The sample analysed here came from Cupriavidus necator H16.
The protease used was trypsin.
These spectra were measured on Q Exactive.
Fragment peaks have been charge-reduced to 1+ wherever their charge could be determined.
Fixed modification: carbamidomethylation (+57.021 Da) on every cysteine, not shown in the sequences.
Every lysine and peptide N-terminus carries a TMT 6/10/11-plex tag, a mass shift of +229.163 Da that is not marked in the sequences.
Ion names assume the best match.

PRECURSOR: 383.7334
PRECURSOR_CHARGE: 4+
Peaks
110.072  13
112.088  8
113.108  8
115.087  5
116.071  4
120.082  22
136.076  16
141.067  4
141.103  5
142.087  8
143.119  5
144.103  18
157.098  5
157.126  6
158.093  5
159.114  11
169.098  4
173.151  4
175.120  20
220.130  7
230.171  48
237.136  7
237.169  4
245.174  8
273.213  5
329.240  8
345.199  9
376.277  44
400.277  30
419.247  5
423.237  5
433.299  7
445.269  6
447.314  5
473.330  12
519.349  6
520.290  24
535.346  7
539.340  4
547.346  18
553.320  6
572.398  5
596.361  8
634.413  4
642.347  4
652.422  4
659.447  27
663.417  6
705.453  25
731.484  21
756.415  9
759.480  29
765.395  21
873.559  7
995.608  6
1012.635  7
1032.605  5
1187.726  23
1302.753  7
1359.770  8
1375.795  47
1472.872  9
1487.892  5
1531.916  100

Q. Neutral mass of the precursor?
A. The value is 1530.904 Da, the product of (m/z − 1.00728) and 4.

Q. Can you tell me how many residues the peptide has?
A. 9 residues in total.

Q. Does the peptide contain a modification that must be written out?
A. None.

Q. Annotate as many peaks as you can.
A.
mz,ion
175.120,y1 +R
423.237,y3 +FT
520.290,y4 +P
1187.726,y8
345.199,b1 +D
759.480,b3 +GK
1012.635,b5 +PR
158.093,y1-NH3
756.415,y6-NH3
995.608,b5-NH3
731.484,a3
1531.916,prec
112.088,imm. R-NH3
120.082,imm. F
230.171,tag ion

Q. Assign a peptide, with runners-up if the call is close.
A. DGKPRPFTR (firm, 99%)

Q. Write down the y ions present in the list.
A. y1, y3, y4 and y8.

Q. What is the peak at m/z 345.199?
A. The peak at m/z 345.199 comes from b1, that is, the first residue (D), charge 1+.

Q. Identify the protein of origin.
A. C-type cytochrome (H16_A1121, Q0KCK9), residues 103 to 111.